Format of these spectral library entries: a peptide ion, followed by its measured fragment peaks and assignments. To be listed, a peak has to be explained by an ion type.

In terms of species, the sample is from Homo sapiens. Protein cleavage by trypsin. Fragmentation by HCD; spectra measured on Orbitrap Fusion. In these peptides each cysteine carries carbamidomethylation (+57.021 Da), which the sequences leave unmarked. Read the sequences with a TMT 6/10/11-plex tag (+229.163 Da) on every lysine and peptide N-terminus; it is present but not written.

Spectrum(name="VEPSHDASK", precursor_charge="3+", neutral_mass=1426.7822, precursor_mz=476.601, msms=[
    (230.169,100,"cleaved tag"),
    (301.245,8,"a1"),
    (329.239,23,"b1"),
    (376.276,43,"y1"),
    (390.215,12,"b5 2+"),
    (393.719,22,"y5 2+"),
    (447.725,28,"b6 2+"),
    (458.280,83,"b2"),
    (463.310,39,"y2"),
    (485.762,7,"y7 2+"),
    (534.345,71,"y3"),
    (555.330,15,"b3"),
    (614.374,34,"a4"),
    (624.352,43,"b4-H2O"),
    (631.360,12,"y4-H2O"),
    (642.365,94,"b4"),
    (649.369,70,"y4")
])
Posterior probability: 0.99

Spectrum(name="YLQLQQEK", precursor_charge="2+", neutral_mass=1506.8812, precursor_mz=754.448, msms=[
    (230.169,100,"cleaved tag"),
    (242.149,6,"int(LQ)"),
    (365.237,18,"a1"),
    (376.274,24,"y1"),
    (393.232,38,"b1"),
    (478.321,7,"a2"),
    (505.318,15,"y2"),
    (506.316,24,"b2"),
    (606.381,7,"a3"),
    (615.361,3,"y3-H2O"),
    (616.351,4,"y3-NH3"),
    (633.373,17,"y3"),
    (634.374,42,"b3"),
    (719.459,4,"a4"),
    (743.423,5,"y4-H2O"),
    (744.407,7,"y4-NH3"),
    (745.931,7,"p-NH3 2+"),
    (747.458,15,"b4"),
    (761.431,15,"y4"),
    (874.515,15,"y5"),
    (875.518,17,"b5"),
    (984.558,2,"y6-H2O"),
    (985.540,5,"y6-NH3"),
    (1002.575,13,"y6"),
    (1115.654,11,"y7")
])
Posterior probability: 0.99

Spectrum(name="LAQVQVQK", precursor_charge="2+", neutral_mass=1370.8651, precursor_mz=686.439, msms=[
    (200.103,5,"int(AQ)"),
    (228.133,4,"int(QV)"),
    (230.170,100,"cleaved tag"),
    (315.259,21,"a1"),
    (343.254,35,"b1"),
    (376.276,28,"y1"),
    (386.298,5,"a2"),
    (414.291,27,"b2"),
    (487.309,5,"y2-NH3"),
    (504.333,28,"y2"),
    (514.355,9,"a3"),
    (542.349,43,"b3"),
    (603.403,22,"y3"),
    (641.417,18,"b4"),
    (677.928,9,"p-NH3 2+"),
    (714.438,8,"y4-NH3"),
    (731.461,22,"y4"),
    (741.477,6,"a5"),
    (769.475,28,"b5"),
    (830.526,14,"y5"),
    (868.547,13,"b6"),
    (941.564,6,"y6-NH3"),
    (958.578,13,"y6"),
    (996.609,8,"b7"),
    (1029.629,19,"y7")
])
Posterior probability: 0.99

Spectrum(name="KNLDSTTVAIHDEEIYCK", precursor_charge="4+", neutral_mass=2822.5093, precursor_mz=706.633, msms=[
    (136.075,8,"immonium Y"),
    (230.170,27,"cleaved tag"),
    (245.076,3,"int(DE)"),
    (251.150,3,"int(IH)"),
    (253.093,21,"int(HD)"),
    (351.239,3,"b2 2+"),
    (364.125,4,"int(HDE-H2O)"),
    (366.176,4,"int(IHD)"),
    (374.117,4,"int(DEE)"),
    (376.274,26,"y1"),
    (382.134,7,"int(HDE)"),
    (407.781,3,"b3 2+"),
    (465.293,24,"b4 2+"),
    (508.809,4,"b5 2+"),
    (511.175,8,"int(HDEE)"),
    (536.305,37,"y2"),
    (546.987,4,"b11 3+"),
    (550.328,4,"b6-H2O 2+"),
    (559.334,16,"b6 2+"),
    (585.332,31,"b12 3+"),
    (600.852,24,"b7-H2O 2+"),
    (609.856,63,"b7 2+"),
    (628.344,17,"b13 3+"),
    (650.386,19,"b8-H2O 2+"),
    (659.391,51,"b8 2+"),
    (661.819,6,"y8 2+"),
    (671.361,17,"b14 3+"),
    (685.900,3,"b9-H2O 2+"),
    (686.398,3,"b9-NH3 2+"),
    (694.909,100,"b9 2+"),
    (699.367,50,"y3"),
    (702.370,2,"p-NH3 4+"),
    (751.452,20,"b10 2+"),
    (812.452,19,"y4"),
    (877.489,3,"b12 2+"),
    (923.486,2,"y5-H2O"),
    (929.571,3,"b4"),
    (941.493,12,"y5"),
    (1052.518,3,"y6-H2O"),
    (1070.540,11,"y6"),
    (1117.654,2,"b6"),
    (1185.556,17,"y7"),
    (1218.698,3,"b7"),
    (1317.762,3,"b8"),
    (1322.627,5,"y8"),
    (1388.809,6,"b9")
])
Posterior probability: 0.99

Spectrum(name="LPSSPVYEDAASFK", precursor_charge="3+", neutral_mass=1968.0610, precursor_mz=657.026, msms=[
    (120.080,24,"immonium F"),
    (136.075,100,"immonium Y"),
    (159.076,4,"int(AS)"),
    (169.133,10,"int(PV-CO)"),
    (187.071,4,"int(DA)"),
    (197.127,8,"int(PV)"),
    (227.066,2,"int(ED-H2O)"),
    (230.169,29,"cleaved tag"),
    (245.076,6,"int(ED)"),
    (265.118,11,"int(YE-CO)"),
    (284.159,3,"int(SPV)"),
    (293.112,17,"int(YE)"),
    (298.102,2,"int(EDA-H2O)"),
    (315.257,7,"a1"),
    (316.112,2,"int(EDA)"),
    (343.253,33,"b1"),
    (360.191,2,"int(PVY)"),
    (376.275,46,"y1"),
    (408.139,22,"int(YED)"),
    (468.243,4,"int(PSSPV)"),
    (489.234,2,"int(PVYE)"),
    (509.323,3,"b3-H2O"),
    (523.342,40,"y2"),
    (527.342,8,"b3"),
    (586.374,6,"a4"),
    (592.360,3,"y3-H2O"),
    (596.359,36,"b4-H2O"),
    (604.262,6,"int(PVYED)"),
    (610.374,58,"y3"),
    (614.369,61,"b4"),
    (663.397,3,"y4-H2O"),
    (681.412,36,"y4"),
    (693.407,2,"b5-H2O"),
    (711.421,2,"b5"),
    (734.437,2,"y5-H2O"),
    (752.450,12,"y5"),
    (782.499,23,"a6"),
    (810.490,84,"b6"),
    (849.466,3,"y6-H2O"),
    (867.477,14,"y6"),
    (945.562,4,"a7"),
    (973.553,9,"b7"),
    (996.510,4,"y7"),
    (1102.591,4,"b8")
])
Posterior probability: 0.99